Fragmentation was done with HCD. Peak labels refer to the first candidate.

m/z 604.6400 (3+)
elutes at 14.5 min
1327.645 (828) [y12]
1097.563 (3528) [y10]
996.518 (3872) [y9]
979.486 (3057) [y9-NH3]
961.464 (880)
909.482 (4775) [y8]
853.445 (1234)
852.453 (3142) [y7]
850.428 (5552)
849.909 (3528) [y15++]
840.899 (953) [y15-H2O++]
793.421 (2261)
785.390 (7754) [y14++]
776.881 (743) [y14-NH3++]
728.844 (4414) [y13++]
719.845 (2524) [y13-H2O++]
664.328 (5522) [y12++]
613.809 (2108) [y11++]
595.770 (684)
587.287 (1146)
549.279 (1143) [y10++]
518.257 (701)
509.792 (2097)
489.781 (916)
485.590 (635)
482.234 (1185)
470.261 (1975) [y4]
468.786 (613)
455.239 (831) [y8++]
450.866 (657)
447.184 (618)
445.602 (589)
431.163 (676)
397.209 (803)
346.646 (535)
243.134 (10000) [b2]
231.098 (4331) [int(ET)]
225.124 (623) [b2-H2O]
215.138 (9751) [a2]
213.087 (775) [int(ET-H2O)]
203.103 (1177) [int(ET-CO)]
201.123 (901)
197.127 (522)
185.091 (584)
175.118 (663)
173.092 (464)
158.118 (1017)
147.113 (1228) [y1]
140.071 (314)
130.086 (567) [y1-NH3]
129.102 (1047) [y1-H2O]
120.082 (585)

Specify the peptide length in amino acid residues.
Residue count: 16.

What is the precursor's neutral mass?
1810.898 Da, which is the difference m/z − 1.00728 multiplied by 3.

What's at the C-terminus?
Lysine, K.

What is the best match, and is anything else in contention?
LELETETSGPERPPEK, 99%

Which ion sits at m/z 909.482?
Peak m/z 909.482 -> y8: the last 8 residues (GPERPPEK), charge 1+.

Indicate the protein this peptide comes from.
Huntingtin-interacting protein K (HYPK, Q9NX55), residues 9 to 24.

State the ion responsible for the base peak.
The ion b2 gives the peak at m/z 243.134; it corresponds to the first 2 residues (LE), charge 1+.

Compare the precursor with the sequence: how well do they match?
The calculated m/z equals 604.6389; accordingly, the error equals +1.8 ppm.